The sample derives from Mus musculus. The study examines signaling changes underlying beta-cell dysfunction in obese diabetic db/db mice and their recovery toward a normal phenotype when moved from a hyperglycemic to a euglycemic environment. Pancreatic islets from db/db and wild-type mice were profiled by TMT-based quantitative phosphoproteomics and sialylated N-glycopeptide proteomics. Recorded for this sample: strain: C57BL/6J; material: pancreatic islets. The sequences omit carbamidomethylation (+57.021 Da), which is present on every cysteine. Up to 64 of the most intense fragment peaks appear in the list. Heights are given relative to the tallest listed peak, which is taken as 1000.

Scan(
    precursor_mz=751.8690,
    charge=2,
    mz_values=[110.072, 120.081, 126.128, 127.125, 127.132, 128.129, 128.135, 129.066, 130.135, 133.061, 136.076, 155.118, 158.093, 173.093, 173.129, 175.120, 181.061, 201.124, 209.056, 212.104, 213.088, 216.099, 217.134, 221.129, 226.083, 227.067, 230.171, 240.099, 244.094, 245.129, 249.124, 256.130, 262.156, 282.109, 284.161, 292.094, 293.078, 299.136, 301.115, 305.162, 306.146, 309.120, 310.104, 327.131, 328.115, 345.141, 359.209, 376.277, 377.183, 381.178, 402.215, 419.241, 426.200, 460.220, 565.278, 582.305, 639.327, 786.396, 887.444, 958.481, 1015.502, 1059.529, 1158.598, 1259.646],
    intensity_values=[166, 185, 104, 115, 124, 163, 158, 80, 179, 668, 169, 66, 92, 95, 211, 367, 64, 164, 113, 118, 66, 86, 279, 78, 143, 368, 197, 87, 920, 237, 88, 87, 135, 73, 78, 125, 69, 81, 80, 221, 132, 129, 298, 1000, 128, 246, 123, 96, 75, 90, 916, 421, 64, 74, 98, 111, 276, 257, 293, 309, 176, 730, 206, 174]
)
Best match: N(+0.98)QTVTATFGYPFR
Confidence: likely
Other possibilities: NQ(+0.98)TVTATFGYPFR, long shot
The fragments leave the site open.
From protein: Synaptophysin-like protein 1 (Sypl1, O09117); Position in protein: 72-84; Observed mass: 1501.723 Da
Matched peaks (best match): 175.120 [y1 +R], 419.241 [y3 +PF], 582.305 [y4 +Y], 639.327 [y5 +G], 786.396 [y6 +F], 887.444 [y7 +T], 958.481 [y8 +A], 1059.529 [y9 +T], 1158.598 [y10 +V], 1259.646 [y11 +T], 244.094 [b2 +N(+0.98)Q], 345.141 [b3 +T], 158.093 [y1-NH3], 305.162 [y2-NH3], 402.215 [y3-NH3], 565.278 [y4-NH3], 226.083 [b2-H2O], 227.067 [b2-NH3], 327.131 [b3-H2O], 328.115 [b3-NH3], 426.200 [b4-H2O], 216.099 [a2], 173.093 [TA internal], 173.129 [TV-CO internal], 201.124 [TV internal], 217.134 [PF-CO internal], 221.129 [TF-CO internal], 245.129 [PF internal], 249.124 [TF internal], 306.146 [TFG internal], 377.183 [ATFG internal], 120.081 [imm. F], 136.076 [imm. Y]